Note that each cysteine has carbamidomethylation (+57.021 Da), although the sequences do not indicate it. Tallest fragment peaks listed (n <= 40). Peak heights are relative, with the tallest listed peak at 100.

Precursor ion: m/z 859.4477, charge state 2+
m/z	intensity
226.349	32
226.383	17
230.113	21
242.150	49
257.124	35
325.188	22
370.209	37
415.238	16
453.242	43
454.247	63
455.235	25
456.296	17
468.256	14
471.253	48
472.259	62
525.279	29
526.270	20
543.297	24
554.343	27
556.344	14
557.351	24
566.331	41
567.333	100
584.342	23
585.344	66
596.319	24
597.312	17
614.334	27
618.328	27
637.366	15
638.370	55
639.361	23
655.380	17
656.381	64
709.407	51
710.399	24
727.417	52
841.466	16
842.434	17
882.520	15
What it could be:
  YQQETSVSQLPGRPK (confidence 0.60)
  anything else (confidence 0.40)
Ion assignments:
554.34	y5
882.52	y8 +SQL
585.34	y11^2 +TSV

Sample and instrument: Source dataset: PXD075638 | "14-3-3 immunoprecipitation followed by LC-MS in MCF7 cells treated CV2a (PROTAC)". The origin of the sample is Homo sapiens. Pan-14-3-3 antibody immunoprecipitation from 1 mg lysate on protein A/G magnetic beads, on-bead trypsin digestion, C18 desalting; nanoLC C18 50 cm, 68 min gradient, Orbitrap Exploris 480, DDA HCD positive mode. The sample: strain: MCF7; material: cells; extract: pan-14-3-3 immunoprecipitation. The proteins had been digested by trypsin. The instrument was Orbitrap Exploris 480, and the fragmentation method was HCD.